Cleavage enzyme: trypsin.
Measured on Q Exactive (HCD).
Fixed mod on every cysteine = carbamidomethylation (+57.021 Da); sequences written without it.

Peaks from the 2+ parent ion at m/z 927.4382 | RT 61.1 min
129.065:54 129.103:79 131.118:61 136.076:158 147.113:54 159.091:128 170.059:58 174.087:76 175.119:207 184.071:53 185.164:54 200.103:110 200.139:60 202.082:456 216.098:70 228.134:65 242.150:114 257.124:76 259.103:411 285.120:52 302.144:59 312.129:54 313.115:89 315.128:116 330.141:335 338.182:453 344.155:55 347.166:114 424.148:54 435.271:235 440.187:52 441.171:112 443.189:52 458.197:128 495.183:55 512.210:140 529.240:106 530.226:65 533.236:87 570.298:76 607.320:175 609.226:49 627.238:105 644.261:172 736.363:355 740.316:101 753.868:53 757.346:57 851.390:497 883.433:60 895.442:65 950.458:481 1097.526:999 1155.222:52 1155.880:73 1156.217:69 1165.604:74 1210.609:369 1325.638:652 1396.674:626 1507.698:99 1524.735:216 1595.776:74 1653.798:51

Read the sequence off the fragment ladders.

The precursor's neutral mass is 1852.862 Da, given m/z 927.4382 and charge 2+.

Reading the y ions from the C-terminus, with water plus a proton (19.018) as the start:
y1 175.119: +156.101 = R
y3 435.271: +260.152 = maybe F + L/I; order not shown
y5 607.320: +172.049 = maybe D + G; order not shown
y6 736.363: +129.043 = E
y7 851.390: +115.027 = D
y8 950.458: +99.068 = V
y9 1097.526: +147.068 = F
y10 1210.609: +113.083 = L/I
y11 1325.638: +115.029 = D
y12 1396.674: +71.036 = A
y13 1524.735: +128.061 = Q
y14 1595.776: +71.041 = A
Going from the last y ion to the whole peptide (MH+): 258.09 = a gap consistent with E + E

The b series is read from the N-terminus and starts from a proton (1.007):
b2 202.082: +201.075 = maybe N + S; order not shown
b3 259.103: +57.021 = G
b4 330.141: +71.038 = A
b5 458.197: +128.056 = Q
b6 529.240: +71.043 = A
b7 644.261: +115.021 = D
b8 757.346: +113.085 = L/I

That gives [201.075 Da]GAQADLFVDE[172.049 Da][260.152 Da]R; these steps do not settle the rest. Mass does not tell L from I, so L stands for either.

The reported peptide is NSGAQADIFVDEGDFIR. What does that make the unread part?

201.075 = NS (calculated 201.075)
172.049 = GD (calculated 172.048)
260.152 = FI (calculated 260.152)
Peptide mass: 1852.859 Da (calculated).

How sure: very high
What each peak is: int. GA = 129.065 | a2 = 174.087 | y1 = 175.119 | b2-H2O = 184.071 | int. AQ = 200.103 | b2 = 202.082 | int. SGA = 216.098 | int. GAQ = 257.124 | b3 = 259.103 | a4 = 302.144 | b4-H2O = 312.129 | b4-NH3 = 313.115 | int. QAD = 315.128 | b4 = 330.141 | int. SGAQ = 344.155 | y3 = 435.271 | b5-H2O = 440.187 | b5-NH3 = 441.171 | b5 = 458.197 | b6-NH3 = 512.210 | b6 = 529.240 | y5 = 607.320 | b7-NH3 = 627.238 | b7 = 644.261 | y6 = 736.363 | b8-NH3 = 740.316 | y13-H2O²⁺ = 753.868 | b8 = 757.346 | y7 = 851.390 | y8 = 950.458 | y9 = 1097.526 | y10 = 1210.609 | y11 = 1325.638 | y12 = 1396.674 | y13-NH3 = 1507.698 | y13 = 1524.735 | y14 = 1595.776